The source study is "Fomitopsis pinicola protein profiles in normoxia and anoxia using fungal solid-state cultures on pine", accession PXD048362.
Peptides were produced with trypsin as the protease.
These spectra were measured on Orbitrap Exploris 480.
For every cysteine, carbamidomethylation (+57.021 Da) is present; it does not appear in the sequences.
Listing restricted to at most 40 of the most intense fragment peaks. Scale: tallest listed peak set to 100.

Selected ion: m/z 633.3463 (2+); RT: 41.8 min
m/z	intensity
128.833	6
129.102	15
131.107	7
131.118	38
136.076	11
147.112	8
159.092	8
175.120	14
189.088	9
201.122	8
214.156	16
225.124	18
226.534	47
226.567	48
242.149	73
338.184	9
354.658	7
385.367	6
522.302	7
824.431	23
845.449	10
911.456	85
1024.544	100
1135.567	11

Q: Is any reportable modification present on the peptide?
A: None to report.

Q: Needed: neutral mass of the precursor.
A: In daltons, 1264.678, from (m/z − 1.00728) × 2.

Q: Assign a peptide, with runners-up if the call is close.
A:
  IQISSNTAIYR [firm]

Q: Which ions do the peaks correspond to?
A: y1 (175.120), y2 (338.184), y4 (522.302), y7 (824.431), y8 (911.456), y9 (1024.544), b2 (242.149), y10-NH3 (1135.567), b2-NH3 (225.124), a2 (214.156), internal-IS (201.122), Y immonium (136.076)

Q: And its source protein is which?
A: NADH-cytochrome b5 reductase (FOMPIDRAFT_1021945, S8EGN9, Fomitopsis schrenkii), residues 65 to 75.